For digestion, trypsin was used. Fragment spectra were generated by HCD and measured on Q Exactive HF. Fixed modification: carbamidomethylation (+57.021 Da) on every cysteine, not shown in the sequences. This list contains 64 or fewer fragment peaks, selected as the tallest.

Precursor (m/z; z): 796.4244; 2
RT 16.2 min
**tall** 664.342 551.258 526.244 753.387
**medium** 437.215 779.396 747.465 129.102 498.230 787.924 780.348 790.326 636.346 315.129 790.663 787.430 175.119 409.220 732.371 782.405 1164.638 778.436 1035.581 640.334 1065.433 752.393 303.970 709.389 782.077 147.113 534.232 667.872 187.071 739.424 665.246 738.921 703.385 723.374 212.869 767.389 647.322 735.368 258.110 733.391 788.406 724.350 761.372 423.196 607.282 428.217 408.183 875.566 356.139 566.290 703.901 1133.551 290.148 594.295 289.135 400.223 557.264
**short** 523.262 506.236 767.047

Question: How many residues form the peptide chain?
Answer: Number of residues: 14.

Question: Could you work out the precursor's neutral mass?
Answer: It comes to 1590.834 Da, via (m/z − 1.00728) × 2.

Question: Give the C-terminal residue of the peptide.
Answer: Lysine, i.e. K.

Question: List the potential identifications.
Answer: {"DAAGLECKPRPLHK": "99%"}

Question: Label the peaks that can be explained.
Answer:
747.465,y6
129.102,y1-H2O
787.924,prec-NH3 2+
315.129,b4
787.430,prec-H2O 2+
1164.638,y9
1035.581,y8
147.113,y1
667.872,y11 2+
187.071,b2
739.424,y13 2+ isotope
738.921,y13 2+
703.385,y12 2+
723.374,b13 2+
258.110,b3
423.196,b8 2+
428.217,b5
875.566,y7
400.223,a5
557.264,b6

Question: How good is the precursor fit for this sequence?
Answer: Expected m/z 796.4223; deviation +2.6 ppm.

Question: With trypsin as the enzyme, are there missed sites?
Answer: None present.